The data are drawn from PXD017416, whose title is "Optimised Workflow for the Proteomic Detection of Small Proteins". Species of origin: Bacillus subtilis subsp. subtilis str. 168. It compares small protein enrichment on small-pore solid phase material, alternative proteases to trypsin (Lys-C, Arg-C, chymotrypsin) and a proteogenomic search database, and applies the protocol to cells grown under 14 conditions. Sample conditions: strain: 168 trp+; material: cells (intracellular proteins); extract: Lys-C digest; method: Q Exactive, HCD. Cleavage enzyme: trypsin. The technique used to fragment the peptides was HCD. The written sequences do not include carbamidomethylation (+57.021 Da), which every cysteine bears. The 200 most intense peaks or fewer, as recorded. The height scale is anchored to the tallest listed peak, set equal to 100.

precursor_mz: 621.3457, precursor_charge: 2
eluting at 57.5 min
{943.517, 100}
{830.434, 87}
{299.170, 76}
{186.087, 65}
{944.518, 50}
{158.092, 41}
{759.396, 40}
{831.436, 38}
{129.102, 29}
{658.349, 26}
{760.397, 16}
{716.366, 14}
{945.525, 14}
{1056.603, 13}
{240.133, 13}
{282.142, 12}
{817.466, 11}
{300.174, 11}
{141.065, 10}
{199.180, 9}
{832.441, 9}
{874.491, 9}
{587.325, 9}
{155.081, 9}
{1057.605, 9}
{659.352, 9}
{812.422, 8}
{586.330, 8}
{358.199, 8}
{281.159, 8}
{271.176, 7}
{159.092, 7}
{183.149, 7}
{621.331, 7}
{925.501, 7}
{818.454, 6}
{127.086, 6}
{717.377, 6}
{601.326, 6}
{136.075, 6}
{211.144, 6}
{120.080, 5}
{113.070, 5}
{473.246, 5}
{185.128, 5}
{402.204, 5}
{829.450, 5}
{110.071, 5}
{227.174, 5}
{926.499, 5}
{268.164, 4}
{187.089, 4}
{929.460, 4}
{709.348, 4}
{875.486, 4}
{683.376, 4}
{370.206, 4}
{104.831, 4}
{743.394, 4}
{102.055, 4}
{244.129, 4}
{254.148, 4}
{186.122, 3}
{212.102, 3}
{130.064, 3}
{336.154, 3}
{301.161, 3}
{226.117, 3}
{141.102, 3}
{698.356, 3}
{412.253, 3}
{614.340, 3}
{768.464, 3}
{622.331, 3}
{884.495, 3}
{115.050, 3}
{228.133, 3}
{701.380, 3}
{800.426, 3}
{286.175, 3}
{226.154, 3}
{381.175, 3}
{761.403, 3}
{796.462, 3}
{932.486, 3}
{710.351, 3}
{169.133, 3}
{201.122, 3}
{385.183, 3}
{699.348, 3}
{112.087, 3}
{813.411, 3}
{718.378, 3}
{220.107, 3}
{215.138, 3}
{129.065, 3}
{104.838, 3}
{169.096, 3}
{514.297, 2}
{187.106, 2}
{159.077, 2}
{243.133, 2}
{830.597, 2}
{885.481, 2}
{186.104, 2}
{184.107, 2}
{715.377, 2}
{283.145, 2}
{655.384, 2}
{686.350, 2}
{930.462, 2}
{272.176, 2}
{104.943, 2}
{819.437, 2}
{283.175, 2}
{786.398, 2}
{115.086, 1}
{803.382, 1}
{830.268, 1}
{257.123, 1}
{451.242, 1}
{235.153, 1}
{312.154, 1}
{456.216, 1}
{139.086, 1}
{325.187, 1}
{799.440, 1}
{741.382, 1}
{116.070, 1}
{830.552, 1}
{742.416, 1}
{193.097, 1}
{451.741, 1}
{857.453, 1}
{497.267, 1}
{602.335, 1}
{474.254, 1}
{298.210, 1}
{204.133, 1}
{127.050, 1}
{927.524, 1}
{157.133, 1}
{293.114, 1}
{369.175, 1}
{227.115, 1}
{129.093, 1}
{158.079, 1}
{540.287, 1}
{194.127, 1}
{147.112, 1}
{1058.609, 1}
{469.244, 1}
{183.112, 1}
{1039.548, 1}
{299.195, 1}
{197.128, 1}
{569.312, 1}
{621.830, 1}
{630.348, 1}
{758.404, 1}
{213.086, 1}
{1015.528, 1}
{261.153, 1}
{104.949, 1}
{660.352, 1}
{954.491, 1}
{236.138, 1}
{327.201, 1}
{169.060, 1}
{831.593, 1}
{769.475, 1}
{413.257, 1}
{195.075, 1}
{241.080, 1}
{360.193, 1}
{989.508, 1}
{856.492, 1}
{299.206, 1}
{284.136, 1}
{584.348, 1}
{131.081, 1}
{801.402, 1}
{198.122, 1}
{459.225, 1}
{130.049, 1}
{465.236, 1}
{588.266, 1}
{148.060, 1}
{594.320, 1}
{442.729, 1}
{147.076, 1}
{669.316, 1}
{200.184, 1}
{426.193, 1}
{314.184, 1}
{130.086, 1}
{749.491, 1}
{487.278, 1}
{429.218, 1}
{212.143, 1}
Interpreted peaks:
- 148.060: y1
- 358.199: y3
- 514.297: y4
- 601.326: y5
- 658.349: y6
- 759.396: y7
- 830.434: y8
- 943.517: y9
- 1056.603: y10
- 186.087: b2
- 299.170: b3
- 412.253: b4
- 884.495: b9
- 130.049: y1-18
- 243.133: y2-18
- 497.267: y4-17
- 741.382: y7-18
- 812.422: y8-18
- 813.411: y8-17
- 925.501: y9-18
- 169.060: b2-17
- 281.159: b3-18
- 282.142: b3-17
- 158.092: a2
- 271.176: a3
- 856.492: a9
- 131.081: int(TG-28)
- 141.065: int(TG-18)
- 157.133: int(AI-28)
- 159.077: int(TG)
- 183.149: int(PI-28)
- 185.128: int(AI)
- 199.180: int(II-28)
- 211.144: int(PI)
- 227.174: int(II)
- 268.164: int(IAT-18)
- 286.175: int(IAT)
- 298.210: int(AII)
- 301.161: int(GSR)
- 102.055: E immonium
- 112.087: R-17 immonium
- 187.089: b2+i
- 200.184: int(II-28)+i
- 272.176: a3+i
- 283.145: b3-17+i
- 300.174: b3+i
- 413.257: b4+i
- 659.352: y6+i
- 660.352: y6+2i
- 760.397: y7+i
- 761.403: y7+2i
- 831.436: y8+i
- 832.441: y8+2i
- 926.499: y9-18+i
- 944.518: y9+i
- 945.525: y9+2i
- 1057.605: y10+i
- 1058.609: y10+2i
Match: NAIIATGSRPIE
Confidence: almost certain
Other possibilities: none close
Error: -0.6 ppm; Matched intensity: 66%; Protein's organism: Bacillus subtilis; Termini: one end was not made by the enzyme